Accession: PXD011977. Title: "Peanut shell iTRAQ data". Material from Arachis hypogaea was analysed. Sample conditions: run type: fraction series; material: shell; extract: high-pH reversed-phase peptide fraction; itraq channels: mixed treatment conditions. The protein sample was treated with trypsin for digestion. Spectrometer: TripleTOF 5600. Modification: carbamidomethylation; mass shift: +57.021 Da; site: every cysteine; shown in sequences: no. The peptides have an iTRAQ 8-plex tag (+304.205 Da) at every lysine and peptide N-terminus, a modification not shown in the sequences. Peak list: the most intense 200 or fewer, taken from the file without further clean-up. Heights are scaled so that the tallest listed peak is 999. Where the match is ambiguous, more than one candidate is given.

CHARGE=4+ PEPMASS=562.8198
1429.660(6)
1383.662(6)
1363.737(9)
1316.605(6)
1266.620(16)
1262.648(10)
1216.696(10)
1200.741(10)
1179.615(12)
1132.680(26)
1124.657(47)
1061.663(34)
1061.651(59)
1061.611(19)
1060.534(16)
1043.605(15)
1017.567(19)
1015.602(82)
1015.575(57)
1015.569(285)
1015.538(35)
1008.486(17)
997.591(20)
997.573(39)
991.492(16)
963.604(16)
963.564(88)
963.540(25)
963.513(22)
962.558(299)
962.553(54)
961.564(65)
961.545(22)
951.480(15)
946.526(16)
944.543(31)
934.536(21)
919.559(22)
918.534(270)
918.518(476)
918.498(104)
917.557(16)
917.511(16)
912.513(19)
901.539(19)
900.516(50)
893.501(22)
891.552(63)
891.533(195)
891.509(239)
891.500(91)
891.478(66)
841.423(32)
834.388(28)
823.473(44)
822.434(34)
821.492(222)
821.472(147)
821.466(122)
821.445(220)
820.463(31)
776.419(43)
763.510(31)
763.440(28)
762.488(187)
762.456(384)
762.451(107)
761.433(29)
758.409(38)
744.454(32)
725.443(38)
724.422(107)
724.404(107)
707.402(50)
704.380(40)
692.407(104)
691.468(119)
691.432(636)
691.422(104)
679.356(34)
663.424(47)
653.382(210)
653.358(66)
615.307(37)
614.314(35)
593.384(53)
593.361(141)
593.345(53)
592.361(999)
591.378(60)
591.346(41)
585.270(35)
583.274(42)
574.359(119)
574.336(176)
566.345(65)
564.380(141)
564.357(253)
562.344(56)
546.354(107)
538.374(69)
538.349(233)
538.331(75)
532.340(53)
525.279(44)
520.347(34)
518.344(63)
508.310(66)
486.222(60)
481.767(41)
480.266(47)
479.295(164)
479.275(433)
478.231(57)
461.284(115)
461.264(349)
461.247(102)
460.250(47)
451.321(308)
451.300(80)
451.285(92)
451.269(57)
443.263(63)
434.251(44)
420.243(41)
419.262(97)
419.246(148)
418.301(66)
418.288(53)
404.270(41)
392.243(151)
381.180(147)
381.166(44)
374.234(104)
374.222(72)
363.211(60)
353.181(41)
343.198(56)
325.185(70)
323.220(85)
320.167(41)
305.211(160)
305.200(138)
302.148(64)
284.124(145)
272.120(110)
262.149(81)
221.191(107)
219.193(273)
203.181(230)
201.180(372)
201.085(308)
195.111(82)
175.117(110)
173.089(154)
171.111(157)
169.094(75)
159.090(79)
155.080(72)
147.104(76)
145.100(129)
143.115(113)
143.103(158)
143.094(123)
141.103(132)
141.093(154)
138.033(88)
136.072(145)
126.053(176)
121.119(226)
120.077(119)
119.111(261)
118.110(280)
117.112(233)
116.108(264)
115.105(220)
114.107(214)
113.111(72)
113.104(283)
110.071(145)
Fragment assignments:
ion	m/z
y1 +K	451.321
y2 +S	538.349
y3 +D	653.382
y4 +A	724.422
y5 +P	821.466
y6 +P	918.518
y7 +P	1015.575
b1 +S	392.243
b2 +S	479.275
b3 +L	592.361
b4 +V	691.432
b5 +A	762.456
b6 +E	891.509
b7 +A	962.553
b8 +V	1061.611
y2-18	520.347
y4-17	707.402
y6-18	900.516
y7-18	997.573
b2-18	461.264
b3-18	574.359
b5-18	744.454
b7-18	944.543
b8-18	1043.605
a2	451.285
internal PAD	284.124
internal AVAT	343.198
internal PPAD	381.180
internal PPPAD	478.231
cleaved tag	305.211
tag reporter	113.104
tag reporter	113.111
tag reporter	114.107
tag reporter	115.105
tag reporter	116.108
tag reporter	117.112
tag reporter	118.110
tag reporter	119.111
tag reporter	121.119
b3 13C	593.361
Peptide: SSLVAEAVATPPPADSK - 99%
Modified residues: only the fixed ones
Calculated mass: 2247.2572 Da
Error: -3.2 ppm
Share of listed intensity explained: 41%
Bond coverage: 15 of 16
Neutral mass: 2247.250 Da
Order not fixed by the main ion series: A9-T10